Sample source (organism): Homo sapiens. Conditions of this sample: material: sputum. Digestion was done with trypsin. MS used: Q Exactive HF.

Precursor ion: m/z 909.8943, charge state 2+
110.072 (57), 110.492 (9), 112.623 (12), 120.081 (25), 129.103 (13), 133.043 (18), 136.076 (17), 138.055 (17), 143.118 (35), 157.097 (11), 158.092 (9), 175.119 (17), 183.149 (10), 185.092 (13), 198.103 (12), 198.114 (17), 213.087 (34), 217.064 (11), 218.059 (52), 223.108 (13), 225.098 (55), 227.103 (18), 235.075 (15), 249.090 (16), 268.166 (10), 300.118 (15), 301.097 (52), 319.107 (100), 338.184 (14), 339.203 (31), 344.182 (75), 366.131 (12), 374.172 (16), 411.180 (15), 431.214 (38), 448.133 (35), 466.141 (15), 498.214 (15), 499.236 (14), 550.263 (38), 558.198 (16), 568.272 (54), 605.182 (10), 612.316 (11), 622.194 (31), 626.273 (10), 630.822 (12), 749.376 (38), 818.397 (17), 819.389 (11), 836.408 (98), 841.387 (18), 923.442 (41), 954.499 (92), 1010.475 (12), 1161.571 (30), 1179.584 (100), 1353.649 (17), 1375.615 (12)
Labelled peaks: 344.182: y3; 431.214: y4; 568.272: y5; 841.387: y7; 1179.584: y10; 1353.649: y12; 218.059: b2; 319.107: b3; 466.141: b4; 550.263: y5-H2O; 1161.571: y10-H2O; 301.097: b3-H2O; 448.133: b4-H2O; 622.194: b6-H2O; 133.043: a1; 157.097: int SP-CO; 185.092: int SP; 213.087: int PD; 217.064: int M[Oxidation]S-H2O; 225.098: int HS; 235.075: int M[Oxidation]S; 249.090: int TM[Oxidation]; 300.118: int SPD; 338.184: int IHS; 339.203: int PLQ; 411.180: int C[Carbamidomethyl]IH; 498.214: int C[Carbamidomethyl]IHS; 499.236: int PLQC[Carbamidomethyl]; 612.316: int PLQC[Carbamidomethyl]I; 749.376: int PLQC[Carbamidomethyl]IH; 110.072: H immonium
Peptide candidates:
  C[Carbamidomethyl]GTM[Oxidation]SSPLQC[Carbamidomethyl]IHSPDL	confident, 99%
Theoretical neutral mass: 1817.7746 Da
Precursor error: -0.3 ppm
Share of listed intensity explained: 64%
Backbone bonds with an ion: 8 of 15
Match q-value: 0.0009
Protein: Pulmonary surfactant-associated protein B (SFTPB, P07988)
Protein positions: 366-381
Protein's organism: Homo sapiens
Specificity: one end was not made by the enzyme
Residues whose order the peaks leave open: C1-G2, P7-Q9, C10-I11, P14-L16